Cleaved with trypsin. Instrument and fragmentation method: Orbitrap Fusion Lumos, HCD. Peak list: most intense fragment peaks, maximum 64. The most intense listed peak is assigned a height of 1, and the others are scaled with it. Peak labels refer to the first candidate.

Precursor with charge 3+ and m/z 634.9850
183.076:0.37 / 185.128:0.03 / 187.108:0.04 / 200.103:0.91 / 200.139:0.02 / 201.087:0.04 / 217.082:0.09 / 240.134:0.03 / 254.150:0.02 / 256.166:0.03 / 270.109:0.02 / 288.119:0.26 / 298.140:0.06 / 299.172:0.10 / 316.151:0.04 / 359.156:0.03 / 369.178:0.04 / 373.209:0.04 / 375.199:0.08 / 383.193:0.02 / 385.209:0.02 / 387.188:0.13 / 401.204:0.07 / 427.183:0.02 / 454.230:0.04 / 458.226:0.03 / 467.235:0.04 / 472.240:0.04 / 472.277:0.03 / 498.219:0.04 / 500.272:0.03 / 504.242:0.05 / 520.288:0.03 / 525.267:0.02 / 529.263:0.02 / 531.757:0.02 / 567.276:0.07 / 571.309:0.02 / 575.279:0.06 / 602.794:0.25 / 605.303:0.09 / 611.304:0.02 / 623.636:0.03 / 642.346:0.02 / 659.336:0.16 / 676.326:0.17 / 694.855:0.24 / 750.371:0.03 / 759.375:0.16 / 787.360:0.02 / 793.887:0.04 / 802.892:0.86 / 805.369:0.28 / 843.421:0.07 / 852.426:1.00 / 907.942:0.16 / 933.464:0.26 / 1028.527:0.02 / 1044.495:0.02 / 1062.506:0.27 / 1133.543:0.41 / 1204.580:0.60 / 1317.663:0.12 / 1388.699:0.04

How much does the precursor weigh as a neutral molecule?
Applying (m/z − 1.00728) × 3 yields 1901.933 Da.

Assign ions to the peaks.
| m/z | ion |
|---|---|
| 375.20 | y3 |
| 504.24 | y4 |
| 575.28 | y5 |
| 676.33 | y6 |
| 805.37 | y7 |
| 933.46 | y8 |
| 467.24 | y8^2 |
| 1062.51 | y9 |
| 531.76 | y9^2 |
| 1133.54 | y10 |
| 567.28 | y10^2 |
| 1204.58 | y11 |
| 602.79 | y11^2 |
| 1317.66 | y12 |
| 659.34 | y12^2 |
| 1388.70 | y13 |
| 694.86 | y13^2 |
| 759.38 | y14^2 |
| 802.89 | y15^2 |
| 852.43 | y16^2 |
| 611.30 | y17^3 |
| 200.10 | b2 |
| 299.17 | b3 |
| 787.36 | y7-18 |
| 458.23 | y8-18^2 |
| 1044.50 | y9-18 |
| 750.37 | y14-18^2 |
| 793.89 | y15-18^2 |
| 843.42 | y16-18^2 |
| 907.94 | y17-17^2 |
| 183.08 | b2-17 |
| 369.18 | b4-17 |
| 498.22 | b5-17 |
| 185.13 | internal-AI |
| 187.11 | internal-VS |
| 201.09 | internal-EA |
| 217.08 | internal-SE |
| 256.17 | internal-AIA |
| 270.11 | internal-SEA-18 |
| 288.12 | internal-SEA |
| 298.14 | internal-VSE-18 |
| 316.15 | internal-VSE |
| 385.21 | internal-EAIA |
| 387.19 | internal-EKE |
| 401.20 | internal-SEAI |

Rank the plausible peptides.
AQVSEAIAAEKETAEAER - 0.99